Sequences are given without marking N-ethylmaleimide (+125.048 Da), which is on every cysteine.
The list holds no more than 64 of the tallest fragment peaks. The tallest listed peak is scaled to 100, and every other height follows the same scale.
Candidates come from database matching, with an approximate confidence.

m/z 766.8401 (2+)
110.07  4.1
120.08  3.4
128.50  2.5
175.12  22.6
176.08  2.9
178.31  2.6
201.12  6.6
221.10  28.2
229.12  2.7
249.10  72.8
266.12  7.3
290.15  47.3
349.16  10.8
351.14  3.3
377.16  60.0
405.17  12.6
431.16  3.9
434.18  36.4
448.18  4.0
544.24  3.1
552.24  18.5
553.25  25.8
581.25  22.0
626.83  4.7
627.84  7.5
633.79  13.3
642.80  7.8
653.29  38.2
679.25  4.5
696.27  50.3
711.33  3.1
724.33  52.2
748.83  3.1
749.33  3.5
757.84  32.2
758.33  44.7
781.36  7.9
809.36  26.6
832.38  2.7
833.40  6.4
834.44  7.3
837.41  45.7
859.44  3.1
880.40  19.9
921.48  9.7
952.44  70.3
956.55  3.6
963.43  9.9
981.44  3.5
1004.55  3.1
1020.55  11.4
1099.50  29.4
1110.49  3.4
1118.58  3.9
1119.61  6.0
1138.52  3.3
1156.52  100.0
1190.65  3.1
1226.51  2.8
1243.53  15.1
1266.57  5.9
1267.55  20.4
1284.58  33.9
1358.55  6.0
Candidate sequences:
1) [Gln->pyro-Glu]-QHQGFDLATFDDR (confidence 99%)
Theoretical neutral mass: 1531.6692 Da
Share of listed intensity explained: 91%
Fragment ions: 110.07 (imm H); 120.08 (imm F); 175.12 (y1+); 201.12 (int. DL-CO); 221.10 (a2+); 229.12 (int. DL); 249.10 (b2+); 266.12 (int. HQ); 290.15 (y2+); 349.16 (a3+); 377.16 (b3+); 405.17 (y3+); 434.18 (b4+); 448.18 (int. QGFD); 552.24 (y4+); 553.25 (a5+); 581.25 (b5+); 633.79 (y11-H2O++); 642.80 (y11++); 653.29 (y5+); 679.25 (b6-NH3+); 696.27 (b6+); 711.33 (y12++); 724.33 (y6+); 757.84 (precursor-H2O++); 758.33 (precursor-NH3++); 781.36 (a7+); 809.36 (b7+); 837.41 (y7+); 880.40 (b8+); 952.44 (y8+); 963.43 (b9-H2O+); 981.44 (b9+); 1099.50 (y9+); 1138.52 (y10-H2O+); 1156.52 (y10+); 1226.51 (b11-NH3+); 1243.53 (b11+); 1266.57 (y11-H2O+); 1267.55 (y11-NH3+); 1284.58 (y11+); 1358.55 (b12+)

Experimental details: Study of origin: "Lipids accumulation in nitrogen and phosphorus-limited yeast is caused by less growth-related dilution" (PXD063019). The study's record names Yarrowia lipolytica and Rhodotorula toruloides. The sample: strain: IFO0880; material: cells; method: label-free data-dependent acquisition, Orbitrap Fusion Lumos. Protease used: trypsin. Tandem mass spectra were obtained by HCD.